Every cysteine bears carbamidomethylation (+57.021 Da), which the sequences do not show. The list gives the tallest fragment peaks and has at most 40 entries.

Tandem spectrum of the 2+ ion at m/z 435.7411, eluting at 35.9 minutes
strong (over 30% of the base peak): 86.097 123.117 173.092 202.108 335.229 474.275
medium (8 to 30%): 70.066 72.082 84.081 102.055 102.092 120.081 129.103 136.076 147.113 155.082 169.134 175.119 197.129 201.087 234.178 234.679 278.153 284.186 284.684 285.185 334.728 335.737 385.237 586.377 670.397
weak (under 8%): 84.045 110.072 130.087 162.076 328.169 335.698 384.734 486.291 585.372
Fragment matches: y1 = 147.113 | y2 = 278.153 | y4 = 474.275 | y6 = 670.397 | y6^2 = 335.698 | b2 = 201.087 | y1-18 = 129.103 | y1-17 = 130.087 | a2 = 173.092 | internal PVM = 328.169 | imm. P = 70.066 | imm. V = 72.082 | imm. E-18 = 84.045 | imm. K-17 = 84.081 | imm. E = 102.055
Top candidate: AEPVPVMK (0.95)
Formula: C39H67N9O11S
Calculated mass: 869.4681 Da
Precursor mass error: -0.5 ppm
Explained intensity: 31%
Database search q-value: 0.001
Species: Ectocarpus siliculosus
Measured neutral mass: 869.468 Da
Order not shown by the fragments: A1-E2, P3-V4, P5-V6

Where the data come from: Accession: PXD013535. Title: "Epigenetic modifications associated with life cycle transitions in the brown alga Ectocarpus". The sample material stems from Ectocarpus siliculosus. The sample: strain: Ec32; material: histones from isolated nuclei; extract: acid-extracted histones, SDS-PAGE gel band, protease digest. The proteins were cleaved with trypsin. The measurements used Q Exactive HF-X as the mass spectrometer and HCD for fragmentation.